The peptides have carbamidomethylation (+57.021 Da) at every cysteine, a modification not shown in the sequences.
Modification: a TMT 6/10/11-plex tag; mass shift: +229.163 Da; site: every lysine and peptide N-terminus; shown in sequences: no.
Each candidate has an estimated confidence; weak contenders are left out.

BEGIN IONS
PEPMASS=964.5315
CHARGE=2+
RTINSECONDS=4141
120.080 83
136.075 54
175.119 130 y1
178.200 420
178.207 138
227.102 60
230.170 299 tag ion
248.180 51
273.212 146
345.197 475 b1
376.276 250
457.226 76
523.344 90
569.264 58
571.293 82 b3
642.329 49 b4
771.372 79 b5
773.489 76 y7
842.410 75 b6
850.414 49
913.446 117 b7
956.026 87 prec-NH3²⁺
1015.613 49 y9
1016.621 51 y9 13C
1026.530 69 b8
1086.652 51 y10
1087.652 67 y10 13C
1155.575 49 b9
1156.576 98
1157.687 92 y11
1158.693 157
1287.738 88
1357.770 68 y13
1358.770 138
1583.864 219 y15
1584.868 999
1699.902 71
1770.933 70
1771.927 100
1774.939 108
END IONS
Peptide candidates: {"DPEAEAALELALSITR": 0.99}
Modifications: only the fixed ones
Bond coverage: 9 of 15
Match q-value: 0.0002
Measured neutral mass: 1927.048 Da
Order not fixed by the main ion series: P2-E3, L10-T15

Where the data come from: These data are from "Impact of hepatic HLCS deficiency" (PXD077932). Sample origin: Mus musculus. Experimental condition: run type: fraction series; material: liver; genotype: Hlcs floxed; time: 24 h fasted; tmt mix: eGFP-injected control and iCre-injected Hlcs liver knockout; fraction: 1. Peptides were generated by digestion with trypsin. The spectra come from Orbitrap Fusion Lumos, and fragmentation was by HCD.